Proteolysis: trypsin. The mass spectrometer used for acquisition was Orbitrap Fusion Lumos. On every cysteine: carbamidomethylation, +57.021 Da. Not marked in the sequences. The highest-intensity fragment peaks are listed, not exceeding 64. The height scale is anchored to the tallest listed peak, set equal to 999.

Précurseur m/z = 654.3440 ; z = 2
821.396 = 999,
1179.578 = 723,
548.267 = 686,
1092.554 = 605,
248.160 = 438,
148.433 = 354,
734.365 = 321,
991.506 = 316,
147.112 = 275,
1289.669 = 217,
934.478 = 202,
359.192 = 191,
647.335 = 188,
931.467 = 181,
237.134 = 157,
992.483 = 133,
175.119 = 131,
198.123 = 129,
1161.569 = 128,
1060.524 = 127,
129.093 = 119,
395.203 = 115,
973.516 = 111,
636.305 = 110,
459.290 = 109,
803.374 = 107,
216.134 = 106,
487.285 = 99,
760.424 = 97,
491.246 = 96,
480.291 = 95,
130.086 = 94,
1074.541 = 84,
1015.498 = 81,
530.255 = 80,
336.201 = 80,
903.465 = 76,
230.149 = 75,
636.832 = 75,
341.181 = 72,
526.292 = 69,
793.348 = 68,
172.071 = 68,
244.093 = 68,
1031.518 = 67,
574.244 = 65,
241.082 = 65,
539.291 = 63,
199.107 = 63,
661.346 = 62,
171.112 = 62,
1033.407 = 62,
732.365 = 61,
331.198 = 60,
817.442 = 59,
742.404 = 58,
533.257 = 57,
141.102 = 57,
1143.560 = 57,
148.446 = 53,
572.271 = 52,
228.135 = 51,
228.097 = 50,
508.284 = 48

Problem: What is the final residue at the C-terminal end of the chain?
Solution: Lysine, symbol K.

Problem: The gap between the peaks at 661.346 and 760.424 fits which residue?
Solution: The distance between the peaks is 99.078, which fits the residue mass of valine (V), 99.068.

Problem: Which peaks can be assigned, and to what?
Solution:
147.112  y(1)+
248.160  y(2)+
491.246  y(4)+
548.267  y(5)+
647.335  y(6)+
734.365  y(7)+
821.396  y(8)+
934.478  y(9)+
991.506  y(10)+
1092.554  y(11)+
1179.578  y(12)+
216.134  b(2)+
487.285  b(5)+
661.346  b(7)+
760.424  b(8)+
817.442  b(9)+
1060.524  b(11)+
1161.569  b(12)+
130.086  y(1)-NH3+
230.149  y(2)-H2O+
359.192  y(3)-H2O+
530.255  y(5)-H2O+
1074.541  y(11)-H2O+
198.123  b(2)-H2O+
199.107  b(2)-NH3+
742.404  b(8)-H2O+
1143.560  b(12)-H2O+
459.290  a(5)+
171.112  int GI
172.071  int GN
244.093  int NE

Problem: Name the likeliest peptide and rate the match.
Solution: KSTGISSVGNETK
Confidence: very strong

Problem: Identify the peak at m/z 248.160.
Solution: mz=248.160; ion=y(2)+; description=the last 2 residues (TK), charge 1+